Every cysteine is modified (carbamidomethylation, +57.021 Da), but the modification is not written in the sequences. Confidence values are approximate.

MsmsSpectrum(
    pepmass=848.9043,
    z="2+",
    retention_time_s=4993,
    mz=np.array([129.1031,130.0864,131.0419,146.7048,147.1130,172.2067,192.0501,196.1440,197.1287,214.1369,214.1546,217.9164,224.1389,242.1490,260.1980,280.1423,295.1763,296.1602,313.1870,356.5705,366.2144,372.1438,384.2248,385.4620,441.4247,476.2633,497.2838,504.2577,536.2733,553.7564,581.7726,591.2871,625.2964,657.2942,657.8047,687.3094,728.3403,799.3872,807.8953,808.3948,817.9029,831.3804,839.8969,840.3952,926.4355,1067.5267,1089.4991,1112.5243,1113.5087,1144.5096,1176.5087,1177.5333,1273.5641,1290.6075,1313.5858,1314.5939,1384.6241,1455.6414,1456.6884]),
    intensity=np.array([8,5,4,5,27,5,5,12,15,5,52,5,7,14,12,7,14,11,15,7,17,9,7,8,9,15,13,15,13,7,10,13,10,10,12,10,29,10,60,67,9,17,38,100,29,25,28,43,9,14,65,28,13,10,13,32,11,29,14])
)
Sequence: QIAAHSYFNEEM(ox)IK (confidence 0.99)
Mods: oxidation on M12; Elemental formula: C75H113N19O24S; Calculated mass: 1695.7927 Da; Intensity explained: 61%; Taxon: Helicobacter pylori; Order not fixed by the main ion series: Q1-I2, F8-E10, E11-M12
Labelled peaks:
147.1130	y1
260.1980	y2
536.2733	y4
926.4355	y7
1089.4991	y8
1176.5087	y9
1313.5858	y10
657.2942	y10 2+
1384.6241	y11
1455.6414	y12
728.3403	y12 2+
242.1490	b2
313.1870	b3
384.2248	b4
129.1031	y1-H2O
130.0864	y1-NH3
1112.5243	y9-CH4SO
625.2964	y10-CH4SO 2+
224.1389	b2-H2O
295.1763	b3-H2O
296.1602	b3-NH3
366.2144	b4-H2O
504.2577	b5-NH3
591.2871	b6-NH3
1144.5096	b10-NH3
1273.5641	b11-NH3
214.1546	a2
839.8969	p-H2O 2+
840.3952	p-NH3 2+
280.1423	internal-AAH

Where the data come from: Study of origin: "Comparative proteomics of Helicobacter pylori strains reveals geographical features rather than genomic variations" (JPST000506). Recorded for this sample: organism: Helicobacter pylori. The digesting enzyme was trypsin.